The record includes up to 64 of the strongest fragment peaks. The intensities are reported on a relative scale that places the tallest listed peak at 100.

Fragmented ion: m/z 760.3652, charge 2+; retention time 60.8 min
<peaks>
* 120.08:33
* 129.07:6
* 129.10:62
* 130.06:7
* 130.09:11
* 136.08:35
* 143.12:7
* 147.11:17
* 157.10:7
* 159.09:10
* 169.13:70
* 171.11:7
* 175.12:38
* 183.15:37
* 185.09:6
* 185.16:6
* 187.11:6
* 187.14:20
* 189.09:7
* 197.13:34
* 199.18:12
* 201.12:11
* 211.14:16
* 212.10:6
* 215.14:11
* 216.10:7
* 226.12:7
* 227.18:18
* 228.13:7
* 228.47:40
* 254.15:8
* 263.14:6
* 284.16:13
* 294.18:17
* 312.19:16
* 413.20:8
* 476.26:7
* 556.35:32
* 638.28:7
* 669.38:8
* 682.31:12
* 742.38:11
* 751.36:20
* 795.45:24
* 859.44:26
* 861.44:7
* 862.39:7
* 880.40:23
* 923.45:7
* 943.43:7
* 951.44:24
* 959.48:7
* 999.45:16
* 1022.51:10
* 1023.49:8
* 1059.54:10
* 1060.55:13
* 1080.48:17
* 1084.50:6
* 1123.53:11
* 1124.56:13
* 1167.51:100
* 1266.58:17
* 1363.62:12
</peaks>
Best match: GVPVSEAECTAMGLR
ID confidence: confident, 99%
Theoretical neutral mass: 1518.7170 Da; Backbone bonds with an ion: 9 of 14
Marked peaks:
<peaks>
* 120.08:33 [n/a]
* 129.07:6 [n/a]
* 129.10:62 [a2]
* 130.06:7 [n/a]
* 130.09:11 [n/a]
* 136.08:35 [n/a]
* 143.12:7 [n/a]
* 147.11:17 [n/a]
* 157.10:7 [b2]
* 159.09:10 [n/a]
* 169.13:70 [n/a]
* 171.11:7 [n/a]
* 175.12:38 [y1]
* 183.15:37 [n/a]
* 185.09:6 [n/a]
* 185.16:6 [n/a]
* 187.11:6 [n/a]
* 187.14:20 [n/a]
* 189.09:7 [n/a]
* 197.13:34 [n/a]
* 199.18:12 [n/a]
* 201.12:11 [n/a]
* 211.14:16 [n/a]
* 212.10:6 [n/a]
* 215.14:11 [n/a]
* 216.10:7 [n/a]
* 226.12:7 [n/a]
* 227.18:18 [n/a]
* 228.13:7 [n/a]
* 228.47:40 [n/a]
* 254.15:8 [b3]
* 263.14:6 [n/a]
* 284.16:13 [internal PVS]
* 294.18:17 [n/a]
* 312.19:16 [n/a]
* 413.20:8 [internal PVSE]
* 476.26:7 [y4]
* 556.35:32 [n/a]
* 638.28:7 [n/a]
* 669.38:8 [n/a]
* 682.31:12 [y13(2+)]
* 742.38:11 [n/a]
* 751.36:20 [y7]
* 795.45:24 [n/a]
* 859.44:26 [n/a]
* 861.44:7 [n/a]
* 862.39:7 [y8-H2O]
* 880.40:23 [y8]
* 923.45:7 [n/a]
* 943.43:7 [n/a]
* 951.44:24 [y9]
* 959.48:7 [n/a]
* 999.45:16 [n/a]
* 1022.51:10 [n/a]
* 1023.49:8 [n/a]
* 1059.54:10 [n/a]
* 1060.55:13 [n/a]
* 1080.48:17 [y10]
* 1084.50:6 [n/a]
* 1123.53:11 [n/a]
* 1124.56:13 [n/a]
* 1167.51:100 [y11]
* 1266.58:17 [y12]
* 1363.62:12 [y13]
</peaks>

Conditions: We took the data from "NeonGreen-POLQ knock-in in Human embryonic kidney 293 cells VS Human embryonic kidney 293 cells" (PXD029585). The sample was taken from Homo sapiens. Experimental condition: strain: HEK-293T; material: nuclear extract; extract: mNeonGreen-Trap immunoprecipitation. Proteins were subjected to digestion with trypsin. Acquired on Orbitrap Exploris 480 with HCD.